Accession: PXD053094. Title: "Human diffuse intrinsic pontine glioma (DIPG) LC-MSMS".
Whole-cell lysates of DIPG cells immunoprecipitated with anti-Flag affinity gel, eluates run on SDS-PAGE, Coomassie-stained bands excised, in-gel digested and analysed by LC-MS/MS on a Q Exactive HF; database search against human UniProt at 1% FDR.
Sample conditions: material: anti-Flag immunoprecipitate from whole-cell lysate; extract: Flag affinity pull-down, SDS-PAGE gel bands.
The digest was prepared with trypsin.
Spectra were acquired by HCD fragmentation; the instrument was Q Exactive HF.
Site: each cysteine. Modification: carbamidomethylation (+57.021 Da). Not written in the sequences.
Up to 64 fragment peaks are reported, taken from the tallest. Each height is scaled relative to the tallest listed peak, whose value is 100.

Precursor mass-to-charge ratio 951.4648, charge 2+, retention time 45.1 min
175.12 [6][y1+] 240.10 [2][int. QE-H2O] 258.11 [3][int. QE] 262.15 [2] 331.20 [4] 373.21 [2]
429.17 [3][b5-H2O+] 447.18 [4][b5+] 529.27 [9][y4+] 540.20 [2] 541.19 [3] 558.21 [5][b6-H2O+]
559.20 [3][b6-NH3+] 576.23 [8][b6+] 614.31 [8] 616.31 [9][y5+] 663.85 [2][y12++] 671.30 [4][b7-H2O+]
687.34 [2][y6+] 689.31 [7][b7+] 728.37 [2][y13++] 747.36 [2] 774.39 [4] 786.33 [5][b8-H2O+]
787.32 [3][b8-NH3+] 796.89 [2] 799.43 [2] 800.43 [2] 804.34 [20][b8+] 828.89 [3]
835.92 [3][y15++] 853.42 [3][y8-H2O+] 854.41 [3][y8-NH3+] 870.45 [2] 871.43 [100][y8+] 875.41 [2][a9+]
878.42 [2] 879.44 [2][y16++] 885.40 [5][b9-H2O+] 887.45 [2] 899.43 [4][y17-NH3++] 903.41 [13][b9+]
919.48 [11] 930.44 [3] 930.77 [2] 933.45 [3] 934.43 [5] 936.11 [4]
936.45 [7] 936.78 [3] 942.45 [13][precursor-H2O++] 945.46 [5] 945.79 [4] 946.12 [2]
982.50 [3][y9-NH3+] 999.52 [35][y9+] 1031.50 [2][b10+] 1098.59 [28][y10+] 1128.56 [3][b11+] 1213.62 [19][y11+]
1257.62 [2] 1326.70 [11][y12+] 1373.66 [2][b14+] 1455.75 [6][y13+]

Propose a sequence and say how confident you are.
#1 SGSSQELDVKPSASPQER (99%)

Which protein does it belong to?
Serine/arginine repetitive matrix protein 2 (SRRM2, Q9UQ35), residues 1539 to 1556.